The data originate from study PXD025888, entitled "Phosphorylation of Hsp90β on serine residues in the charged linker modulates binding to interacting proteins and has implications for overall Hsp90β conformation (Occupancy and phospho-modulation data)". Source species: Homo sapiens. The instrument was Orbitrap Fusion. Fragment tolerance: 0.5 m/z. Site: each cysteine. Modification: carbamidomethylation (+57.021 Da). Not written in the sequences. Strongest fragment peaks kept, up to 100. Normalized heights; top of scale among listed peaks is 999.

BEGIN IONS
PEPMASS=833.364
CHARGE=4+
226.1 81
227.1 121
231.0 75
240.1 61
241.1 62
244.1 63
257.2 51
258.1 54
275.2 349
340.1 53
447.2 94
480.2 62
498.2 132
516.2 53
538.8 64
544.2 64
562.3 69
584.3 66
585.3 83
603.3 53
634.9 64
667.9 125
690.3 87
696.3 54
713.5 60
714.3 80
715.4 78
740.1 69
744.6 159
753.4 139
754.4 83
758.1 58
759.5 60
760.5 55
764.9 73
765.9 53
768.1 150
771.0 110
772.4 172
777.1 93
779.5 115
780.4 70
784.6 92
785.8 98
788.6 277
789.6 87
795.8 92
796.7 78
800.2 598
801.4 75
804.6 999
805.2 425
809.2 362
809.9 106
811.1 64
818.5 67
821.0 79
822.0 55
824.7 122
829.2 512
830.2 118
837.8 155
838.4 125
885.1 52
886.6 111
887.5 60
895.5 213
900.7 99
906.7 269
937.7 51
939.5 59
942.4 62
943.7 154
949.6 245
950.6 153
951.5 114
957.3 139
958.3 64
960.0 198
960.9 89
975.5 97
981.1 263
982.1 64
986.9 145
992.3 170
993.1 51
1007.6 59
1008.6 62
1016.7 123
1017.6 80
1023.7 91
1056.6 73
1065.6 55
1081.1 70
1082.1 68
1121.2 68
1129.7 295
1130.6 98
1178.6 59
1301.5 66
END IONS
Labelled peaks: 231.0 is a2, 241.1 is b2-H2O, 257.2 is y2-H2O, 275.2 is y2, 447.2 is y4, 498.2 is b4-H2O, 516.2 is b4, 544.2 is y5-H2O, 562.3 is y5, 585.3 is b5-H2O, 603.3 is b5, 667.9 is y11++, 690.3 is y6, 714.3 is b6-H2O, 788.6 is y14-H3PO4++, 809.2 is parent-H3PO4++++, 818.5 is y7, 837.8 is y14++ or y15-H3PO4++, 895.5 is y16-H3PO4++, 957.3 is b8-H2O, 960.0 is y17-H3PO4++, 975.5 is b8, 1016.7 is y18-H3PO4++, 1065.6 is y18++, 1081.1 is y19-H3PO4++, 1129.7 is y20-H3PO4++ or y19++, 1178.6 is y20++
Possible peptides:
* EEKESEDKPEIEDVGS(ph)DEEEEKKDGDKK (firm, 99%)
Mods: phosphorylation on S16; Molecular formula: C132H213N34O64P; Matched intensity: 28%; Bonds covered: 10 of 27; Protein match: Heat shock protein HSP 90-alpha (HSP90AA1, P07900); Position in protein: 248-275; Measured neutral mass: 3329.427 Da